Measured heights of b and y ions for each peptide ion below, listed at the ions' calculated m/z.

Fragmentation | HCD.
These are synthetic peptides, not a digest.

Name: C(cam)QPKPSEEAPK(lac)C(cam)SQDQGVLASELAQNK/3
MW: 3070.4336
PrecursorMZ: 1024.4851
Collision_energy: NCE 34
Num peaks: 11
147.113 16 y(1)
261.156 55 y(2)
389.214 27 y(3)
460.251 52 y(4)
573.336 27 y(5)
789.410 53 y(7)
860.447 97 y(8)
973.531 100 y(9)
1129.621 69 y(11)
1372.707 23 y(13)
1587.797 20 y(15)

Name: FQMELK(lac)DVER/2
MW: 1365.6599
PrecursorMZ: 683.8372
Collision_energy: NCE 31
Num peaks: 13
175.119 85 y(1)
276.134 100 b(2)
304.162 13 y(2)
403.230 24 y(3)
407.175 3 b(3)
425.212 28 b(6) 2+
518.257 28 y(4)
536.217 10 b(4)
718.373 26 y(5)
831.457 39 y(6)
960.500 19 y(7)
1091.540 45 y(8)
1192.555 1 b(9)

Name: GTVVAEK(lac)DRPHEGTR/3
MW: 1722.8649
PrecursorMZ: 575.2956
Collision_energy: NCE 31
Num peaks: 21
159.076 11 b(2)
175.119 8 y(1)
258.145 17 b(3)
276.167 1 y(2)
333.188 6 y(3)
348.675 1 y(6) 2+
357.213 3 b(4)
426.725 15 y(7) 2+
462.231 1 y(4)
484.239 5 y(8) 2+
584.297 13 y(9) 2+
599.290 1 y(5)
648.818 28 y(10) 2+
684.337 100 y(11) 2+
696.342 5 y(6)
696.349 5 b(12) 2+
724.860 1 b(13) 2+
733.871 83 y(12) 2+
775.384 2 b(14) 2+
783.405 22 y(13) 2+
852.443 1 y(7)

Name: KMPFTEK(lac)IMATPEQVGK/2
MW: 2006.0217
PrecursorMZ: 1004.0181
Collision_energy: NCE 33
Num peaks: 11
147.113 58 y(1)
204.134 64 y(2)
260.143 22 b(2)
303.203 48 y(3)
431.261 32 y(4)
657.357 100 y(6)
758.404 36 y(7)
960.482 75 y(9)
1073.566 48 y(10)
1273.682 28 y(11)
1350.680 39 b(11)

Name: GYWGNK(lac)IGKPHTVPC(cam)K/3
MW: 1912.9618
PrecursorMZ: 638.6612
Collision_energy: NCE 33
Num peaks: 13
147.113 100 y(1)
221.092 79 b(2)
407.171 24 b(3)
419.716 7 y(7) 2+
464.193 26 b(4)
512.274 20 y(9) 2+
604.312 20 y(5)
741.371 6 y(6)
754.406 60 y(13) 2+
755.894 13 b(13) 2+
778.352 13 b(6)
891.436 11 b(7)
1023.540 17 y(9)

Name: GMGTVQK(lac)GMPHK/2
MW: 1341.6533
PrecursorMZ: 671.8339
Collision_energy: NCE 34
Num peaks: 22
147.113 12 y(1)
189.069 24 b(2)
246.091 13 b(3)
284.172 18 y(2)
347.138 11 b(4)
381.224 100 y(3)
446.207 4 b(5)
449.234 5 y(7) 2+
498.768 4 y(8) 2+
512.265 7 y(4)
530.252 1 b(10) 2+
549.292 2 y(9) 2+
569.286 45 y(5)
574.265 2 b(6)
577.803 6 y(10) 2+
769.403 47 y(6)
774.381 3 b(7)
897.461 35 y(7)
996.530 34 y(8)
1097.577 7 y(9)
1154.599 26 y(10)
1196.555 2 b(11)